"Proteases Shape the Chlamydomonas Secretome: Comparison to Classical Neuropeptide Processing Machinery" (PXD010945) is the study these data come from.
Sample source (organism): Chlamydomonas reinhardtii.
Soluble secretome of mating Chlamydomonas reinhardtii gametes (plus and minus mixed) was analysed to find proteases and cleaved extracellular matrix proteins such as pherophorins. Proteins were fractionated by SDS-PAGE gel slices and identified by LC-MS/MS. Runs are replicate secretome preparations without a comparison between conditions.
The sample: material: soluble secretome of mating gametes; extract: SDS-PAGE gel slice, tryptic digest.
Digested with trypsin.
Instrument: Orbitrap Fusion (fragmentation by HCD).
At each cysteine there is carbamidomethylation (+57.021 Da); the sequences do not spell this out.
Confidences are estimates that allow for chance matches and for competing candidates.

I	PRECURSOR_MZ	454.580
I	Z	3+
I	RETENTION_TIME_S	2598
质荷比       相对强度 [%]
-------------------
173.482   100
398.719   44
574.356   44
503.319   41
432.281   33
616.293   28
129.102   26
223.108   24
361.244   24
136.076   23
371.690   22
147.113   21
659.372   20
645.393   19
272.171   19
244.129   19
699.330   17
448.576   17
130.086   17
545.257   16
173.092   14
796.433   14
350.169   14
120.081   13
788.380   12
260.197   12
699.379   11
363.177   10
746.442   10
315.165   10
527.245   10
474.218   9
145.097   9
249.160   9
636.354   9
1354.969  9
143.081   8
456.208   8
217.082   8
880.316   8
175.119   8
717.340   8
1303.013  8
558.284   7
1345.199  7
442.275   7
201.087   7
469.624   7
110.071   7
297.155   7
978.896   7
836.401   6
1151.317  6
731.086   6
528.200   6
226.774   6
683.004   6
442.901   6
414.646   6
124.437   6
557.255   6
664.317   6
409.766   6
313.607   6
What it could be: {"KDETAATAAAATLK": "99%"}
Formula: C57H100N16O22
Intensity explained: 47%
Bonds covered: 11 of 13
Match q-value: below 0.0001
From protein: Uncharacterized protein (CHLRE_06g290350v5, A0A2K3DQ98)
Fragment matches:
- y1-H2O, 129.102
- y1-NH3, 130.086
- internal AA, 143.081
- internal TA-CO, 145.097
- y1, 147.113
- internal TA, 173.092
- b2, 244.129
- y2, 260.197
- internal AATA, 315.165
- b7-H2O++, 350.169
- y3, 361.244
- y4, 432.281
- parent-H2O+++, 448.576
- b4-H2O, 456.208
- b4, 474.218
- y5, 503.319
- b5-H2O, 527.245
- b5, 545.257
- y6, 574.356
- b6, 616.293
- y7, 645.393
- b7-H2O, 699.330
- b7, 717.340
- y8, 746.442
- b8, 788.380